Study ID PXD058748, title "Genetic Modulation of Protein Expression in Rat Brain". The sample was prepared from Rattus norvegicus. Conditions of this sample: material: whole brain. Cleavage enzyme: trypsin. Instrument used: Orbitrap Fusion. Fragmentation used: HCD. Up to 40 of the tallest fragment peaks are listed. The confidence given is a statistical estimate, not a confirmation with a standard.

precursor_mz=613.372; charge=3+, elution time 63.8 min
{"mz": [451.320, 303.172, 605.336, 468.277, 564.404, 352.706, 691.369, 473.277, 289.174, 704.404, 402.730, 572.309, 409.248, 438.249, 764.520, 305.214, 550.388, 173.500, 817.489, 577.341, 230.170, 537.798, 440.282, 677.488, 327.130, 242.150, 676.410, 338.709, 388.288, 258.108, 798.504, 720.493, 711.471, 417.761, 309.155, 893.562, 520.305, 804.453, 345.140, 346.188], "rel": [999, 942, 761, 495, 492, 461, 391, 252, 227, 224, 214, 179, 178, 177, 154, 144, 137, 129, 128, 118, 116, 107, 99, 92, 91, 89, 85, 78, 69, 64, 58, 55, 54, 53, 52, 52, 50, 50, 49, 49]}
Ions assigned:
242.15 int LQ
258.11 int QE
303.17 b2++
305.21 whole tag
327.13 int QES-H2O
345.14 int QES
352.71 b3++
409.25 b4++
440.28 a1
451.32 y1
468.28 b1
473.28 b5++
537.80 b6++
564.40 y2
572.31 b7-H2O++
577.34 a2
605.34 b2
676.41 a3
677.49 y3
704.40 b3
764.52 y4
817.49 b4
893.56 y5
Top hit: (+304.21)-YHVLQESLIK(+304.21) (prob. 99%)
Molecular formula: C73[13C]14H142N16[15N]4O22 | Intensity explained: 76% | Cleavages seen: 9 of 9 | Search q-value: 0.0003 | Protein match: Myotubularin-related protein 9 (Mtmr9, A6K6G4) | Position in protein: 271-280 | Organism: Rattus norvegicus | Precursor neutral mass: 1837.094 Da | Order taken from the database: none